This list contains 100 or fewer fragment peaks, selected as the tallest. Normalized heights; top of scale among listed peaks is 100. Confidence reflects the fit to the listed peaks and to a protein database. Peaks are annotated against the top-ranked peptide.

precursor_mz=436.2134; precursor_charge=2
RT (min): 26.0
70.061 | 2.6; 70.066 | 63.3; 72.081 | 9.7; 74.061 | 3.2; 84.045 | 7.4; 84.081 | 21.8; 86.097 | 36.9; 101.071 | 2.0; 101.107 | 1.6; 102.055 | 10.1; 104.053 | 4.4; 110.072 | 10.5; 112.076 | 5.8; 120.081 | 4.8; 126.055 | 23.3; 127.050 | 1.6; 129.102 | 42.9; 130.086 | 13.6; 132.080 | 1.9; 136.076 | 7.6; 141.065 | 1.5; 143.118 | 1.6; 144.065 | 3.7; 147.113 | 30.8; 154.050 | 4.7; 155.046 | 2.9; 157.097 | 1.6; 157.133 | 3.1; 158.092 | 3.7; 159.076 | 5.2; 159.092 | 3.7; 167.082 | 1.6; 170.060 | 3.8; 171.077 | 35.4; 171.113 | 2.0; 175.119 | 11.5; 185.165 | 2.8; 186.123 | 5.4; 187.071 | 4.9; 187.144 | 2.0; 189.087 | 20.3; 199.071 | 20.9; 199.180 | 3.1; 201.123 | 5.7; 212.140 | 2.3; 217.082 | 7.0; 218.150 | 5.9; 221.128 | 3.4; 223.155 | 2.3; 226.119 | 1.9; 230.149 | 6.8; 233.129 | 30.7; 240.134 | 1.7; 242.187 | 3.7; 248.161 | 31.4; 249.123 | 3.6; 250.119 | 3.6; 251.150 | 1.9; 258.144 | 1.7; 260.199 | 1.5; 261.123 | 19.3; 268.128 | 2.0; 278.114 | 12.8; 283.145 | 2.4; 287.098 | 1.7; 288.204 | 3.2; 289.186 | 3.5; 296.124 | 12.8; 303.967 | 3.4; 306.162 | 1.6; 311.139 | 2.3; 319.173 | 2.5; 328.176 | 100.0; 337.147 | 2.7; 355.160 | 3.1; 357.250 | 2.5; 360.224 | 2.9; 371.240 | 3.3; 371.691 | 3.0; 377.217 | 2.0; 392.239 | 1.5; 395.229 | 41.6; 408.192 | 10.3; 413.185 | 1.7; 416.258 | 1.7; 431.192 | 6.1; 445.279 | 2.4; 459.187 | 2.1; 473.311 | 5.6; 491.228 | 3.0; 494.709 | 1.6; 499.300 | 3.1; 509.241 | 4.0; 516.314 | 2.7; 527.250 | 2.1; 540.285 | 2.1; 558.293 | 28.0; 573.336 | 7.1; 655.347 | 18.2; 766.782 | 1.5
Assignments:
- 70.066: imm(P)
- 74.061: imm(T)
- 84.045: imm(E-H2O)
- 84.081: imm(K-NH3)
- 101.107: imm(K)
- 102.055: a1
- 120.081: imm(F)
- 129.102: y1-H2O
- 130.086: y1-NH3
- 136.076: imm(Y)
- 147.113: y1
- 189.087: a2
- 199.071: b2-H2O
- 217.082: b2
- 221.128: internal FT-CO
- 230.149: y2-H2O
- 233.129: internal PY-CO
- 248.161: y2
- 249.123: internal FT
- 261.123: internal PY
- 283.145: internal YF-CO
- 296.124: b3-H2O
- 311.139: internal YF
- 319.173: y5-H2O 2+
- 328.176: y5 2+
- 371.691: y6 2+
- 377.217: y3-H2O
- 395.229: y3
- 408.192: internal PYF
- 459.187: b4-H2O
- 509.241: internal PYFT
- 540.285: y4-H2O
- 558.293: y4
- 655.347: y5
Peptide: ESPYFTK
Confidence: 99%
Other candidates: none found
Modified residues: none
Molecular formula: C41H58N8O13
Precursor error: -0.1 ppm
Matched intensity: 65%
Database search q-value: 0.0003
Organism: Mus musculus
Neutral mass: 870.412 Da
Order taken from the database: none

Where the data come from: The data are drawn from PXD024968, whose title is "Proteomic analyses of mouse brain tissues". The origin of the sample is Mus musculus. Peptides were generated by digestion with trypsin. Spectra were recorded on Q Exactive HF using HCD fragmentation.